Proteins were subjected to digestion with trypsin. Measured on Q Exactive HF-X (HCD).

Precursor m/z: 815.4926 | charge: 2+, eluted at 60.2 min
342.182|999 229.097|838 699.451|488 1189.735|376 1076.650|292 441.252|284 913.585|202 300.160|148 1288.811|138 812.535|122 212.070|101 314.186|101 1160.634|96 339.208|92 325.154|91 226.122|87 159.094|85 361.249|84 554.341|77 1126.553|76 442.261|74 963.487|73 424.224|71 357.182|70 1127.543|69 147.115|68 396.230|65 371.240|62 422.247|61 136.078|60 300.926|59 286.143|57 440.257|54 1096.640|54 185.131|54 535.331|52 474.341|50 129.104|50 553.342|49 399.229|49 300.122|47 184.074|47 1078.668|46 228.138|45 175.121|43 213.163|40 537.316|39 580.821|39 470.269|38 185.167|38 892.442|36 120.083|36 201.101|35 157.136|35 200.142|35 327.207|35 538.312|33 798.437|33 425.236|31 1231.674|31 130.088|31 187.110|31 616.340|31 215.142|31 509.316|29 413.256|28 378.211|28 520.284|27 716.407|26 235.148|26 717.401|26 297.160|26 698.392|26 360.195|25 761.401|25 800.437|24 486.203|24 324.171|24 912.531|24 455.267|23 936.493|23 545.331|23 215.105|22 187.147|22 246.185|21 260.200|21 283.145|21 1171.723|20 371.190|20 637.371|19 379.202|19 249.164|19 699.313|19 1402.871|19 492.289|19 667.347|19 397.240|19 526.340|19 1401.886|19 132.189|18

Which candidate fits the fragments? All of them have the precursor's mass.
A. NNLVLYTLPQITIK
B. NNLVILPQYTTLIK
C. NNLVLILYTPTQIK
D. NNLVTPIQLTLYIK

The answer is A. The b and y ion matches total 14 for A, 9 for B, 9 for C and 8 for D.

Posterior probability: 99%
Annotation:
- 129.104: y1-H2O
- 130.088: y1-NH3
- 136.078: immonium Y
- 147.115: y1
- 185.167: internal LV-CO
- 187.147: internal TL-CO
- 200.142: internal NL-CO
- 201.101: a2
- 212.070: b2-NH3
- 213.163: internal LV
- 215.142: internal TL
- 226.122: internal PQ
- 228.138: internal NL
- 229.097: b2
- 260.200: y2
- 314.186: a3
- 324.171: b3-H2O
- 325.154: b3-NH3
- 327.207: internal NLV
- 339.208: internal LPQ
- 342.182: b3
- 361.249: y3
- 413.256: a4
- 424.224: b4-NH3
- 440.257: internal TLPQ
- 441.252: b4
- 526.340: a5
- 537.316: b5-NH3
- 553.342: internal PQITI
- 554.341: b5
- 699.451: y6
- 717.401: b6
- 800.437: b7-H2O
- 812.535: y7
- 913.585: y8
- 1076.650: y9
- 1171.723: y10-H2O
- 1189.735: y10
- 1288.811: y11
- 1401.886: y12
Probably mixed in: LADVAPTM(+15.99)LDLLDVK, 2+, precursor 815.45. Ions: b2 185.131, y2 246.185, b3 300.160, b4 399.229, b5 470.269, y10 1160.634, y11 1231.674